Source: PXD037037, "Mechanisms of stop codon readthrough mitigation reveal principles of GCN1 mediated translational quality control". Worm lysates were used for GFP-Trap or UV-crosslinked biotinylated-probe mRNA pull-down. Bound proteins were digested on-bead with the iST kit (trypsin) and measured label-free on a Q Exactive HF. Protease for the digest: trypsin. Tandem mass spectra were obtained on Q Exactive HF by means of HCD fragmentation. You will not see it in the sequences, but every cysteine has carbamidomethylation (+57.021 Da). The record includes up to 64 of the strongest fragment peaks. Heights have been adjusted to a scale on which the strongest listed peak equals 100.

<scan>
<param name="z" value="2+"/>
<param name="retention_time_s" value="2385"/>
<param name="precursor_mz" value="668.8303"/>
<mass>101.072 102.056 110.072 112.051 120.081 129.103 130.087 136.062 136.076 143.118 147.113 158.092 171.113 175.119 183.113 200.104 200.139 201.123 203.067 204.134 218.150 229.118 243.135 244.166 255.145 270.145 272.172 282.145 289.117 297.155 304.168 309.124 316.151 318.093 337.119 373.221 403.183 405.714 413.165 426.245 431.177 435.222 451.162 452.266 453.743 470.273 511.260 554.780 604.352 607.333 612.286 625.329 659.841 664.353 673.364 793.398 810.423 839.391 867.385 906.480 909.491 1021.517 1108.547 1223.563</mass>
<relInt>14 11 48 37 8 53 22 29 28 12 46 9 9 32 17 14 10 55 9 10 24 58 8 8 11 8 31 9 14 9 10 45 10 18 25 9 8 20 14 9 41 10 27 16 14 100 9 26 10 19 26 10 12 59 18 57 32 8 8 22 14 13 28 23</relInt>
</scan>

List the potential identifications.
1. IDSDIEGHPTPR [confident]

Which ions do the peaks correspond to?
470.273 -> y4 | 664.353 -> y6 | 229.118 -> b2 | 793.398 -> y7 | 201.123 -> a2 | 110.072 -> imm. H | 431.177 -> b4 | 175.119 -> y1 | 272.172 -> y2 | 1108.547 -> y10 | 554.780 -> y10^2 | 612.286 -> y11^2 | 1223.563 -> y11 | 906.480 -> y8 | 607.333 -> y5 | 318.093 -> DSD internal | 452.266 -> y4-18 | 453.743 -> y8^2 | 413.165 -> b4-18 | 1021.517 -> y9 | 255.145 -> y2-17 | 102.056 -> imm. E | 316.151 -> b3 | 373.221 -> y3 | 203.067 -> DS internal | 158.092 -> y1-17 | 511.260 -> y9^2 | 243.135 -> IE internal | 867.385 -> b8 | 839.391 -> a8 | 403.183 -> a4

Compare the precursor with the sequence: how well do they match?
Calc. m/z 668.8282, error +3.1 ppm.